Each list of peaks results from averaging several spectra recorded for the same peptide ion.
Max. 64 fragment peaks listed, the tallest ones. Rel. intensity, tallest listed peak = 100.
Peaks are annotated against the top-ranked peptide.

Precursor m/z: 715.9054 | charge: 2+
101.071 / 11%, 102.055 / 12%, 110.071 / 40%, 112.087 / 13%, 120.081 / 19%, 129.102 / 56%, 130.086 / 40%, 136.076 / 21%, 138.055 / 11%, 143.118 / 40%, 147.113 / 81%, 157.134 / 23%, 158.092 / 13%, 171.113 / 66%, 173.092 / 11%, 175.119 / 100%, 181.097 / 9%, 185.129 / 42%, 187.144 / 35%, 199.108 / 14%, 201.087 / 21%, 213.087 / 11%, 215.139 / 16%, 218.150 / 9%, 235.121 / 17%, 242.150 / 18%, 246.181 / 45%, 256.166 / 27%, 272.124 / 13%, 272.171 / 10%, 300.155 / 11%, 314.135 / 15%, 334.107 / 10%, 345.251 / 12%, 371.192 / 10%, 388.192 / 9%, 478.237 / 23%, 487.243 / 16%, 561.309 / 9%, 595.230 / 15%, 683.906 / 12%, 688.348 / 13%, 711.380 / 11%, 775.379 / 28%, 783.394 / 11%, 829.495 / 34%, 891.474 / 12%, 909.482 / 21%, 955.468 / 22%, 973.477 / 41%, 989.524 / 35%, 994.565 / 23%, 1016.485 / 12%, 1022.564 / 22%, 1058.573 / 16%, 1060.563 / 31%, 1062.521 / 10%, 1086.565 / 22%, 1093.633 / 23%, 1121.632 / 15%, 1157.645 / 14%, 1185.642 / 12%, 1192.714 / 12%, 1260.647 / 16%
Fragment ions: 147.113 = y1 +K, 246.181 = y2 +V, 345.251 = y3 +V, 688.348 = b6, 775.379 = b7 +S, 388.192 = b7(2+), 973.477 = b9 +PT, 487.243 = b9(2+), 1086.565 = b10 +I, 1185.642 = b11 +V, 129.102 = y1-H2O, 130.086 = y1-NH3, 711.380 = b7-CH4SO, 909.482 = b9-CH4SO, 955.468 = b9-H2O, 478.237 = b9-H2O(2+), 1022.564 = b10-CH4SO, 1121.632 = b11-CH4SO, 1058.573 = a10, 1157.645 = a11, 683.906 = precursor-CH4SO(2+), 112.087 = Imm-R-NH3
What it could be:
1) RPLSSM[+15.9949]SPTIVVK | 99%
PTMs: oxidation on M6; Chemical formula: C62H111N17O19S; Intensity explained: 38%; From protein: Glutathione hydrolase proenzyme (ggt, P18956); Species: Escherichia coli; Order not fixed by the main ion series: R1-M6, P8-T9

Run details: Sample organism: Escherichia coli. The spectra were recorded with HCD fragmentation.